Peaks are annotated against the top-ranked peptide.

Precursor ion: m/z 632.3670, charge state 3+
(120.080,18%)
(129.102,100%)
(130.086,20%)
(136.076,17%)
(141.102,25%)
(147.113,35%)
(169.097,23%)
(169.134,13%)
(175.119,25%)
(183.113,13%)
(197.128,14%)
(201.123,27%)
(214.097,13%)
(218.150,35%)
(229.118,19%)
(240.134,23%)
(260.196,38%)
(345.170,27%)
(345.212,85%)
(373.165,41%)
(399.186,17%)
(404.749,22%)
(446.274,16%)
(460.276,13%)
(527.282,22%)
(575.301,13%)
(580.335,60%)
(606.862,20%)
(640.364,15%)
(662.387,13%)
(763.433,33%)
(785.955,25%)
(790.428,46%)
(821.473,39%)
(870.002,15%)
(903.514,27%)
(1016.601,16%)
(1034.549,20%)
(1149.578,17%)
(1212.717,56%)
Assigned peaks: {"y1 +K": 147.11, "y2 +A": 218.15, "y4 +IE": 460.28, "y5 +D": 575.30, "y7 +SK": 790.43, "y8 +L": 903.51, "y9 +L": 1016.60, "y11 +PV": 1212.72, "y11 2+": 606.86, "y14 2+ +TEK": 785.96, "y15 2+ +A": 821.47, "y16 2+ +P": 870.00, "y16 3+": 580.34, "y1-NH3": 130.09, "y2-NH3": 201.12, "a1": 129.10, "int PA-CO": 141.10, "int PA": 169.10, "int PV-CO": 169.13, "int PV": 197.13, "int DI": 229.12, "int PATE": 399.19, "int PATEK": 527.28}
Match: [Carbamyl]-LPATEKPVLLSKDIEAK
Assignment confidence: very strong
Could also be: n/a
Modified residues: carbamylation on the N-terminus
Formula: C85H147N21O27
Mass error: +0.9 ppm
Bond coverage: 11 of 16
Neutral mass: 1894.079 Da

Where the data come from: Taxonomy: Homo sapiens. Digested with trypsin. Tandem mass spectra were obtained by HCD.